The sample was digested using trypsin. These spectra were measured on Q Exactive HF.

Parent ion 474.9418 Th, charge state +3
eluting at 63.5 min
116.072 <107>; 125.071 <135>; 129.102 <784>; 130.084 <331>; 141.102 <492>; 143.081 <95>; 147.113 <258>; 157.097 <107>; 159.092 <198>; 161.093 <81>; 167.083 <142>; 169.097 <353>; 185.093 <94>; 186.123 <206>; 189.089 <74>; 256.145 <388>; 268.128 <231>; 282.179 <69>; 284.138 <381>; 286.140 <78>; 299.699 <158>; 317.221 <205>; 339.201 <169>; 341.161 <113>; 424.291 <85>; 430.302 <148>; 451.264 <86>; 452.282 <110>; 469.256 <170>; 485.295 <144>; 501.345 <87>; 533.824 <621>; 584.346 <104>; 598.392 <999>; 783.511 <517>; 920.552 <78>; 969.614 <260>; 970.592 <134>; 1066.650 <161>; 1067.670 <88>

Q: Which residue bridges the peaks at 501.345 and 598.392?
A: Gap 97.047: proline (P), residue mass 97.053.

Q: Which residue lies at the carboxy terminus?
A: K, lysine.

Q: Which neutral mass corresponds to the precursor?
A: Using (m/z − 1.00728) × 3, the mass is 1421.804 Da.

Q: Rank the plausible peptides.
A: APSTPWGKPALGLK
Probability correct: 0.99

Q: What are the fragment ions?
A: 598.392 = y6, 129.102 = y1-18, 533.824 = y10(2+), 783.511 = y8, 141.102 = a2, 256.145 = PW-28 internal, 284.138 = PW internal, 169.097 = b2, 130.084 = y1-17, 147.113 = y1, 268.128 = PST-18 internal, 186.123 = GK internal, 317.221 = y3, 159.092 = imm. W, 469.256 = PWGK internal, 339.201 = PALG internal, 1066.650 = y10, 299.699 = y6(2+), 430.302 = y4, 485.295 = y9(2+), 167.083 = PS-18 internal, 341.161 = PWG internal, 157.097 = PS-28 internal, 584.346 = y11(2+), 185.093 = PS internal, 501.345 = y5, 451.264 = y13(3+), 161.093 = ST-28 internal, 286.140 = PST internal, 189.089 = ST internal, 282.179 = PAL internal